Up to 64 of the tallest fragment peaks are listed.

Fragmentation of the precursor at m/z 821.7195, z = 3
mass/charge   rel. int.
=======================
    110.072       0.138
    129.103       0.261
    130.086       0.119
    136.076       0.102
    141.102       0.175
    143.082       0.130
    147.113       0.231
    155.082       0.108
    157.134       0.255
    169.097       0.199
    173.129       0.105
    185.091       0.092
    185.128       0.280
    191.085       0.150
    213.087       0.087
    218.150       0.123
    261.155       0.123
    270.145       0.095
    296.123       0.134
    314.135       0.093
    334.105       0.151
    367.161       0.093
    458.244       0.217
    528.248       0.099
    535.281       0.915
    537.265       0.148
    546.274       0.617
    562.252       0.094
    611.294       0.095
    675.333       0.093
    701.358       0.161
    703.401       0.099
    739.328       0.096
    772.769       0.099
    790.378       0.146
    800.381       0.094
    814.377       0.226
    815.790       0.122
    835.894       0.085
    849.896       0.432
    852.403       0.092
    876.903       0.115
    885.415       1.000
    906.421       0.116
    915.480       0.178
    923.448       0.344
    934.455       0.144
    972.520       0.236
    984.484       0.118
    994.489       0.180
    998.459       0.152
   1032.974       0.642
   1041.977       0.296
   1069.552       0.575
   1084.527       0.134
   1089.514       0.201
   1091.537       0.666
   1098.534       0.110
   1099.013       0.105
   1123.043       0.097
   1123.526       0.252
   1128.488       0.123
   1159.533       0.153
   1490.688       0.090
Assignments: 147.113: y1 +K | 218.150: y2 +A | 1128.488: y10 | 934.455: y16(2+) | 1123.043: y19(2+) +DYV | 334.105: b3 +SMD | 562.252: b9(2+) | 129.103: y1-18 | 130.086: y1-17 | 191.085: a2 | 110.072: Imm-H | 136.076: Imm-Y
Proposed peptides:
  SMDYVAYRHLVGVCYTEEEAK - 85%
Formula: C108H163N27O35S2 | Mass error: +4.9 ppm | Explained intensity: 13% | Backbone bonds with an ion: 7 of 20 | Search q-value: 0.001 | Species: Mus musculus | Precursor neutral mass: 2462.137 Da | Cleavage: one end was not made by the enzyme | Residues the ladder does not order: S1-M2, Y4-V5, A6-H9, L10-V11, G12-E19

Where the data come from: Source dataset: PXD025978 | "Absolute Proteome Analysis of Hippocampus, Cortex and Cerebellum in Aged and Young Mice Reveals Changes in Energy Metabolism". Biological source: Mus musculus. Sample details: strain: C57BL/10J; extract: SDS lysate, MED FASP LysC and trypsin digest. The protease here was trypsin. Data were collected with HCD fragmentation on Q Exactive HF.